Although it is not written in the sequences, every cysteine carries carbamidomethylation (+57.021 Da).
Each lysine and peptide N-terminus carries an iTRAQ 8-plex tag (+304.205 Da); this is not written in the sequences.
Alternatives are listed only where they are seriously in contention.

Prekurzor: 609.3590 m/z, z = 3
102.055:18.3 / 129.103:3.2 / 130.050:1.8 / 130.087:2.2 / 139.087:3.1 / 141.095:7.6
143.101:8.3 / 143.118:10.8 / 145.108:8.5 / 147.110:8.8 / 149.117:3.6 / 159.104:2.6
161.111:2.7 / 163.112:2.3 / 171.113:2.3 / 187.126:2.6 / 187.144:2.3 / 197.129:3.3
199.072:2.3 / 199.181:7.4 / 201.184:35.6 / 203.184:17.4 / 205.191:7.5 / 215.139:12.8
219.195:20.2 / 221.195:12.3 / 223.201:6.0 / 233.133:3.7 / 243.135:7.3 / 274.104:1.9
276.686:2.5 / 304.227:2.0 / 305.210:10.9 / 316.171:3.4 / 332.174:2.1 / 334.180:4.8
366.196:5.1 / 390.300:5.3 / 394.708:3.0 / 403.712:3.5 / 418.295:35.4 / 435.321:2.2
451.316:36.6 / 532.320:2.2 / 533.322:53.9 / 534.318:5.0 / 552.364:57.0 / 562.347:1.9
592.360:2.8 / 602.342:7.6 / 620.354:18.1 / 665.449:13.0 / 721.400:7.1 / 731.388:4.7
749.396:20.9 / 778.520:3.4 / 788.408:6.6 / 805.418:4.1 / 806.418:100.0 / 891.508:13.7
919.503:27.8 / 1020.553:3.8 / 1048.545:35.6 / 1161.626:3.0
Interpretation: LDSEGIELITK
Chance of being right: 0.99
Other candidates: none close
PTMs: only the fixed ones
Calculated mass: 1825.0658 Da
Backbone bonds with an ion: 10 of 10
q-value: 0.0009
Source protein: Cyclin-dependent kinase 17 (Cdk17, O35831)
Residues: 442-452
Stretches of unproven order: none
Peak assignments:
102.055:18.3 (immonium E) / 129.103:3.2 (?) / 130.050:1.8 (?) / 130.087:2.2 (?) / 139.087:3.1 (?) / 141.095:7.6 (?)
143.101:8.3 (?) / 143.118:10.8 (GI-CO internal) / 145.108:8.5 (?) / 147.110:8.8 (?) / 149.117:3.6 (?) / 159.104:2.6 (?)
161.111:2.7 (?) / 163.112:2.3 (?) / 171.113:2.3 (GI internal) / 187.126:2.6 (?) / 187.144:2.3 (IT-CO internal) / 197.129:3.3 (IT-H2O internal)
199.072:2.3 (?) / 199.181:7.4 (?) / 201.184:35.6 (?) / 203.184:17.4 (?) / 205.191:7.5 (?) / 215.139:12.8 (IT internal)
219.195:20.2 (?) / 221.195:12.3 (?) / 223.201:6.0 (?) / 233.133:3.7 (?) / 243.135:7.3 (IE internal) / 274.104:1.9 (SEG internal)
276.686:2.5 (y2++) / 304.227:2.0 (?) / 305.210:10.9 (cleaved tag) / 316.171:3.4 (?) / 332.174:2.1 (?) / 334.180:4.8 (?)
366.196:5.1 (?) / 390.300:5.3 (a1) / 394.708:3.0 (?) / 403.712:3.5 (?) / 418.295:35.4 (b1) / 435.321:2.2 (?)
451.316:36.6 (y1) / 532.320:2.2 (?) / 533.322:53.9 (b2) / 534.318:5.0 (b2 13C) / 552.364:57.0 (y2) / 562.347:1.9 (?)
592.360:2.8 (a3) / 602.342:7.6 (b3-H2O) / 620.354:18.1 (b3) / 665.449:13.0 (y3) / 721.400:7.1 (a4) / 731.388:4.7 (b4-H2O)
749.396:20.9 (b4) / 778.520:3.4 (?) / 788.408:6.6 (b5-H2O) / 805.418:4.1 (?) / 806.418:100.0 (b5) / 891.508:13.7 (a6)
919.503:27.8 (b6) / 1020.553:3.8 (a7) / 1048.545:35.6 (b7) / 1161.626:3.0 (b8)

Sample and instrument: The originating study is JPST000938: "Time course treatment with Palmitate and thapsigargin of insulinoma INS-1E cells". In terms of species, the sample is from Rattus rattus. Conditions of this sample: material: INS-1E insulinoma cells; strain: INS-1E. The proteins underwent trypsin digestion. The peptide ions were fragmented by HCD; the mass spectrometer was LTQ Orbitrap Velos.